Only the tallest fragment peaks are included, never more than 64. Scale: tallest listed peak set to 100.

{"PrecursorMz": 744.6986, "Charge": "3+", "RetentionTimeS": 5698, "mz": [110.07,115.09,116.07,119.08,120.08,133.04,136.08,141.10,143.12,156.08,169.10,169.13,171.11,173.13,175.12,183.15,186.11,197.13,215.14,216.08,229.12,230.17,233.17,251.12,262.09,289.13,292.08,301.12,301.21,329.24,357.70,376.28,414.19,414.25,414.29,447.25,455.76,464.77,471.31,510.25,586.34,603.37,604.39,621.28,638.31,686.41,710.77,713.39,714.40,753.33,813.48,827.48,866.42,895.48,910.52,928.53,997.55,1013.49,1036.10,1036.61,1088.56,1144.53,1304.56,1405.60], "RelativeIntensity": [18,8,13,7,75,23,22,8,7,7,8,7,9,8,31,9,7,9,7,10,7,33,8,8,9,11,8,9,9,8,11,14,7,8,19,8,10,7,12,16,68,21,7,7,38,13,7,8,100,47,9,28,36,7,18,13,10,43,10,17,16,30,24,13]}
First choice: [TMT6plex]-AIGDQLTC[Carbamidomethyl]MFIDQGFMR 99%
Molecular formula: C94[13C]4H155N24[15N]O28S3 | Explained intensity: 71% | Bonds covered: 14 of 16 | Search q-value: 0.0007
Fragment matches: [(120.08, "imm(F)"), (133.04, "imm(C(cam))"), (143.12, "int IG-CO"), (171.11, "int IG"), (175.12, "y(1)"), (197.13, "int LT-H2O"), (215.14, "int LT"), (229.12, "int ID"), (230.17, "cleaved tag"), (262.09, "int TC[Carbamidomethyl]"), (289.13, "y(2)-NH3"), (292.08, "int C[Carbamidomethyl]M"), (301.12, "int GDQ"), (301.21, "b(1)"), (414.29, "b(2)"), (471.31, "b(3)"), (510.25, "y(4)"), (586.34, "b(4)"), (621.28, "y(5)-NH3"), (638.31, "y(5)"), (686.41, "a(5)"), (714.40, "b(5)"), (753.33, "y(6)"), (827.48, "b(6)"), (866.42, "y(7)"), (910.52, "b(7)-H2O"), (928.53, "b(7)"), (1013.49, "y(8)"), (1088.56, "b(8)"), (1144.53, "y(9)"), (1304.56, "y(10)"), (1405.60, "y(11)")]

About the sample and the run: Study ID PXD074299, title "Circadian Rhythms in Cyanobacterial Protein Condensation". This one is from Synechococcus elongatus PCC 7942 = FACHB-805. Pellet and supernatant proteins chloroform-methanol extracted, trypsin digested, TMT labelled and fractionated; nano C18 Reprosil column, 180 min ACN gradient, Orbitrap Fusion Lumos DDA top20 HCD. Sample conditions: strain: PCC 7942; time: dawn; extract: soluble supernatant fraction. Proteolysis was carried out with trypsin. Setup: Orbitrap Fusion Lumos, HCD.